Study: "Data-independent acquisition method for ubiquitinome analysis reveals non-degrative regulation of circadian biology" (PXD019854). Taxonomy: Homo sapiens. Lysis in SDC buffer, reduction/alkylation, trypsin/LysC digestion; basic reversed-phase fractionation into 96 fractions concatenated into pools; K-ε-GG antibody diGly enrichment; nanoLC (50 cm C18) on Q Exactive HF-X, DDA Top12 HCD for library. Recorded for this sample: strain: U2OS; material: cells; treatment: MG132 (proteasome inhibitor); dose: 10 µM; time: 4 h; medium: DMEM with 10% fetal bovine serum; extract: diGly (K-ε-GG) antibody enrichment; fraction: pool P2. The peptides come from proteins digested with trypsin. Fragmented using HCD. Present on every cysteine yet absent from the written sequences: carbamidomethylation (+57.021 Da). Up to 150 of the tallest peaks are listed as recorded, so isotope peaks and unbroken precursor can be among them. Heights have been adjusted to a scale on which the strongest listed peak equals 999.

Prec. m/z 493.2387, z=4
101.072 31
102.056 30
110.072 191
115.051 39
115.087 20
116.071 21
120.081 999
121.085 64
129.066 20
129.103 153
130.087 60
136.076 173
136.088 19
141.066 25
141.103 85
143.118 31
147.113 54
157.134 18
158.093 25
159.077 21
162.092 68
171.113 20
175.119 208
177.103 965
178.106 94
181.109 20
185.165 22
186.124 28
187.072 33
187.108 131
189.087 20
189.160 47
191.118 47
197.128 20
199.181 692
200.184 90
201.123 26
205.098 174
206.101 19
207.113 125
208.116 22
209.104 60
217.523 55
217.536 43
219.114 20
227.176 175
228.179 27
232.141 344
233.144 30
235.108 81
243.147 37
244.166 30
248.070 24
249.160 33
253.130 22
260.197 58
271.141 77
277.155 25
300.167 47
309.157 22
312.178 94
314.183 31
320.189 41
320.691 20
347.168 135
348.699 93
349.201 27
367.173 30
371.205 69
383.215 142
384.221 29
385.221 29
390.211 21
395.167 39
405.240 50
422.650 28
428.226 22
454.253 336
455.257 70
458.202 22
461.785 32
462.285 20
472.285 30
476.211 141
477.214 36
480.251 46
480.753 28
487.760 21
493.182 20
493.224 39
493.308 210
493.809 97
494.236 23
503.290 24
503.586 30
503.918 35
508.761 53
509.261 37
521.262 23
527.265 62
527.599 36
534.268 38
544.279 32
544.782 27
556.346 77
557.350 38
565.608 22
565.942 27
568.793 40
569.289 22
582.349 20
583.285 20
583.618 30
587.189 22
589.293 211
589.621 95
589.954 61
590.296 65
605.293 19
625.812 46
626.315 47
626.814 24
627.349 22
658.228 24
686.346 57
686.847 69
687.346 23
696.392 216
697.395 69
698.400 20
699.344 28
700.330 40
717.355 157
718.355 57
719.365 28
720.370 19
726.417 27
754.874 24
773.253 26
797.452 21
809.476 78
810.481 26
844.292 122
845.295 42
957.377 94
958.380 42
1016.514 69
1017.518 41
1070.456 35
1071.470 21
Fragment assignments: 175.119 [y1]; 312.178 [y2]; 383.215 [y3]; 454.253 [y4]; 696.392 [y5]; 348.699 [y5²⁺]; 809.476 [y6]; 405.240 [y6²⁺]; 461.785 [y7²⁺]; 686.346 [y11²⁺]; 754.874 [y12²⁺]; 503.586 [y12³⁺]; 527.265 [y13³⁺]; 565.608 [y14³⁺]; 205.098 [b2]; 158.093 [y1-NH3]; 219.114 [y4-NH3²⁺]; 177.103 [a2]; 159.077 [int AD-CO]; 181.109 [int AH-CO]; 187.072 [int AD]; 199.181 [int LL-CO]; 209.104 [int AH]; 227.176 [int LL]; 248.070 [int SC]; 314.183 [int K[GG]A]; 385.221 [int K[GG]AA]; 395.167 [int ADAH]; 110.072 [Imm-H]; 120.081 [Imm-F]; 121.085 [Imm-F isotope]; 178.106 [a2 isotope]; 200.184 [int LL-CO isotope]; 206.101 [b2 isotope]; 228.179 [int LL isotope]; 349.201 [y5²⁺ isotope]; 384.221 [y3 isotope]; 455.257 [y4 isotope]; 462.285 [y7²⁺ isotope]; 503.918 [y12³⁺ isotope]; 527.599 [y13³⁺ isotope]; 565.942 [y14³⁺ isotope]; 686.847 [y11²⁺ isotope]; 687.346 [y11²⁺ 2nd isotope]; 697.395 [y5 isotope]; 698.400 [y5 2nd isotope]; 810.481 [y6 isotope]
Candidate: GFADAHSCSDLLK[GG]AAHR
Conf.: near certain
Modifications: a diglycine remnant of ubiquitin on K13
Formula: C82H128N28O27S
Monoisotopic mass: 1968.9224 Da
Error: +1.6 ppm
Intensity explained: 52%
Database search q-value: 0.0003
Species: Homo sapiens
Precursor neutral mass: 1968.926 Da